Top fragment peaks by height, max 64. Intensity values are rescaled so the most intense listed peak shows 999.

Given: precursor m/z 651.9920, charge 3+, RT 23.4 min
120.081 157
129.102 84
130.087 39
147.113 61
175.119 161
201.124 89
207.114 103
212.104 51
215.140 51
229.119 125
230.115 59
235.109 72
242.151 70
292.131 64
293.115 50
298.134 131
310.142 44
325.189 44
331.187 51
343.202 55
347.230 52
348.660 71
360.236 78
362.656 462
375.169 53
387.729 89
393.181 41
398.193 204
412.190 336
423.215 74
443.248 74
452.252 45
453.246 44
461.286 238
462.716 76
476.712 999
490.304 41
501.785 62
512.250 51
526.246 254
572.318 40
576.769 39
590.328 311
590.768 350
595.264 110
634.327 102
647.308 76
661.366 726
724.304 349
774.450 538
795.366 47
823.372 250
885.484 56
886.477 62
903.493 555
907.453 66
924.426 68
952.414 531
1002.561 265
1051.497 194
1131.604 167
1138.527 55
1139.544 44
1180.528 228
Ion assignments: 175.12 y1; 360.24 y3; 461.29 y4; 590.33 y5; 661.37 y6; 331.19 y6^2; 774.45 y7; 387.73 y7^2; 903.49 y8; 452.25 y8^2; 1002.56 y9; 501.79 y9^2; 1131.60 y10; 423.22 b3; 595.26 b5; 298.13 b5^2; 724.30 b6; 362.66 b6^2; 823.37 b7; 412.19 b7^2; 952.41 b8; 476.71 b8^2; 526.25 b9^2; 1180.53 b10; 590.77 b10^2; 647.31 b11^2; 572.32 y5-H2O; 885.48 y8-H2O; 443.25 y8-H2O^2; 924.43 a8; 201.12 internal-EV-CO; 229.12 internal-EV
Likeliest peptide: REHGDEVEVELAETGKR (prob. 0.99)
Modified residues: none | Elemental formula: C80H132N26O31 | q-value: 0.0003 | Observed mass: 1952.954 Da

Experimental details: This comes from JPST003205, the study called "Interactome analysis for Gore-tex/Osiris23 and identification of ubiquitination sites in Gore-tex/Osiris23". The sample was obtained from Drosophila melanogaster. Sample details: strain: Schneider 2 (S2) cells; material: cultured cells; medium: Sf-900II serum-free medium. The protein sample was treated with trypsin for digestion.